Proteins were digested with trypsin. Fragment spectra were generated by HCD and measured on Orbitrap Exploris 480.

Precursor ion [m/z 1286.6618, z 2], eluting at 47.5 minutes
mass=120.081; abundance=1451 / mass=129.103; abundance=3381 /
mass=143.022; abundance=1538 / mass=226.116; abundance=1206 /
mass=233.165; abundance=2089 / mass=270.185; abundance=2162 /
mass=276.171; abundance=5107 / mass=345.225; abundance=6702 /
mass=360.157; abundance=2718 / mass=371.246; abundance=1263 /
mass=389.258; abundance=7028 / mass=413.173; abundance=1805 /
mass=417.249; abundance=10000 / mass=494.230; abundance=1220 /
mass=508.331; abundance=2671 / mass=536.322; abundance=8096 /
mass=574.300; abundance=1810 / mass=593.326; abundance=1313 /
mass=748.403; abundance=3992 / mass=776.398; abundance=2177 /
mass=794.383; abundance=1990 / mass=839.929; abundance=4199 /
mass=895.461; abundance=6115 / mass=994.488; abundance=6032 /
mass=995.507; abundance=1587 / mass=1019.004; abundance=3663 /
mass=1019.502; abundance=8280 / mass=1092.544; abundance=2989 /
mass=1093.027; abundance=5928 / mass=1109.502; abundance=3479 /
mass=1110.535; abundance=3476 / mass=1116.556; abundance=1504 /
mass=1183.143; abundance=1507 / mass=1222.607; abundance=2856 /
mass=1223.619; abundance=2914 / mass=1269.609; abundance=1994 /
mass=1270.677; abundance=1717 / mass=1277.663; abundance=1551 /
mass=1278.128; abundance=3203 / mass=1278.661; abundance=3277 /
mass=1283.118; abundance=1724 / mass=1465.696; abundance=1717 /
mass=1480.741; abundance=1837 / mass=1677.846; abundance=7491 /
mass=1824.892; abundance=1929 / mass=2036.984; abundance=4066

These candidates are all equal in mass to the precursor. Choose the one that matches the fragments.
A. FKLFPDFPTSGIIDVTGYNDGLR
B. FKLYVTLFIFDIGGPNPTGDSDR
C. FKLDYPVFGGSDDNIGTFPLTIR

Select A (FKLFPDFPTSGIIDVTGYNDGLR).

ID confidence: 0.99
Matched peaks:
1019.502	y19^2+i
536.322	b4
1677.846	y16
389.258	b3
345.225	y3
895.461	b7
994.488	y9
276.171	b2
2036.984	y19
748.403	b6
1019.004	y19^2
1109.502	y10
1278.128	prec-NH3^2
1092.544	y20^2
1223.619	y11+i
1222.607	y11
360.157	internal FPD
508.331	a4
794.383	y7
1824.892	y17
574.300	y5
1277.663	prec-H2O^2
120.081	imm. F
371.246	b3-H2O